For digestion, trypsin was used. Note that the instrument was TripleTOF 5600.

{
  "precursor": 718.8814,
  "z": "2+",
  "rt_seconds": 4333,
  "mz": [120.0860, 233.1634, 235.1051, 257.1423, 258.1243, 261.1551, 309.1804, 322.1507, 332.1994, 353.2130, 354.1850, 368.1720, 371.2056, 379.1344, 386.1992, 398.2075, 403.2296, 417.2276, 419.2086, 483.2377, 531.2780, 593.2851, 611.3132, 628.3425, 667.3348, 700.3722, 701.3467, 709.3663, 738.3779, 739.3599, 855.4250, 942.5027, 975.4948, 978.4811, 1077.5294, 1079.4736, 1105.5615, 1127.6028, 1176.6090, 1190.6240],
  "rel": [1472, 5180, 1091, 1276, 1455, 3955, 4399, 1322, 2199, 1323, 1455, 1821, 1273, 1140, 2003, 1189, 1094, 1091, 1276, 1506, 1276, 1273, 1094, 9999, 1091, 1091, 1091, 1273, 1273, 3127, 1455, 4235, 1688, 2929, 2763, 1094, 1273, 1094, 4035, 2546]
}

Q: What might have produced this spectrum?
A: FIAYSVQPQQQK
Confidence: 0.99

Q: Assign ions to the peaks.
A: 233.16 = a2; 261.16 = b2; 332.20 = b3; 386.20 = y3-NH3; 403.23 = y3; 531.28 = y4; 611.31 = y5-NH3; 628.34 = y5; 739.36 = y6-NH3; 942.50 = y8; 1105.56 = y9; 1176.61 = y10

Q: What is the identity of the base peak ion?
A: m/z 628.3425 corresponds to y5, i.e. the last 5 residues (PQQQK), charge 1+.

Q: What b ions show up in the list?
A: b2 and b3.

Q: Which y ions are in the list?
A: y3, y4, y5, y8, y9 and y10.